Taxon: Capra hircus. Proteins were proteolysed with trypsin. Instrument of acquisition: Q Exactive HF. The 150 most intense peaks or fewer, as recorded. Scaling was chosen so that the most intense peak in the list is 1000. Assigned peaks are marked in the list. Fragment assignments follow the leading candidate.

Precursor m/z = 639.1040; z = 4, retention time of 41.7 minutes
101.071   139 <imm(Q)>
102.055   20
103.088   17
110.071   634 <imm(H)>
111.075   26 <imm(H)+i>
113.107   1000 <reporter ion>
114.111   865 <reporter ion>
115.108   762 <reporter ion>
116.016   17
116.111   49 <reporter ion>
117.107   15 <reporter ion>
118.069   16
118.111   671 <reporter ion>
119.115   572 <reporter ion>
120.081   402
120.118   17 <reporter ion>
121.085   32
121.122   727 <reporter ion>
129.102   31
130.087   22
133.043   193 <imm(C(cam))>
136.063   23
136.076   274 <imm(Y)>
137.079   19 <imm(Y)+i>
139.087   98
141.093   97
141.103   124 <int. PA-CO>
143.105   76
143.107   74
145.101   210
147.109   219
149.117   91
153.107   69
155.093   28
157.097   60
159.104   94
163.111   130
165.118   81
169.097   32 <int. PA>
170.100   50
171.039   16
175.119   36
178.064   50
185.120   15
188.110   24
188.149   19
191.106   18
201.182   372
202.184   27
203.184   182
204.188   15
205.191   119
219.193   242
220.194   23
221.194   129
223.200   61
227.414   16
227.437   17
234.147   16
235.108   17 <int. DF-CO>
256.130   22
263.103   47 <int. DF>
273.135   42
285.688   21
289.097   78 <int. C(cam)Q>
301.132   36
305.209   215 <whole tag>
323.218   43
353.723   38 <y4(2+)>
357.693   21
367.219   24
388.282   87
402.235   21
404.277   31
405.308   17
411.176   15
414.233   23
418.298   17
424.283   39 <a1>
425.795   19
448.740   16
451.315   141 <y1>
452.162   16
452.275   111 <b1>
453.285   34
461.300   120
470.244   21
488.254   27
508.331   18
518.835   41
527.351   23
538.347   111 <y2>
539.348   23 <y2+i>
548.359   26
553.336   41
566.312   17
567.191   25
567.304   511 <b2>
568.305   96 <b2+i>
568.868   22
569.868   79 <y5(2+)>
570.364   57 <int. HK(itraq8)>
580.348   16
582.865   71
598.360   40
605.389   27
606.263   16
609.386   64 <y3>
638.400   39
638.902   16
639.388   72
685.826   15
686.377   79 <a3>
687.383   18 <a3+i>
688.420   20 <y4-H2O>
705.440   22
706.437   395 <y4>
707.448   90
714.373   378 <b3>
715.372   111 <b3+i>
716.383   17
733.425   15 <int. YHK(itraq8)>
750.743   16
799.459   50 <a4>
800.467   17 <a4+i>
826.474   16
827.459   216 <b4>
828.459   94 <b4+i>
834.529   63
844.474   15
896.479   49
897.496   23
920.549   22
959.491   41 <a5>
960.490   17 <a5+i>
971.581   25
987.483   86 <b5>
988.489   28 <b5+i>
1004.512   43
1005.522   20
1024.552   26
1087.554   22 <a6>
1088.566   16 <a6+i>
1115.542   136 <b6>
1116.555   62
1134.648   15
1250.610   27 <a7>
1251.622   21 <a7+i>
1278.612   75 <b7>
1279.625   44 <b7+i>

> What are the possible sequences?
(itraq8)-FDFLC(cam)QYHK(itraq8)PASK(itraq8)
Assignment confidence: very high

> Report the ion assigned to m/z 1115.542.
Peak at m/z 1115.542, assigned b6: the first 6 residues (FDFLCQ), charge 1+.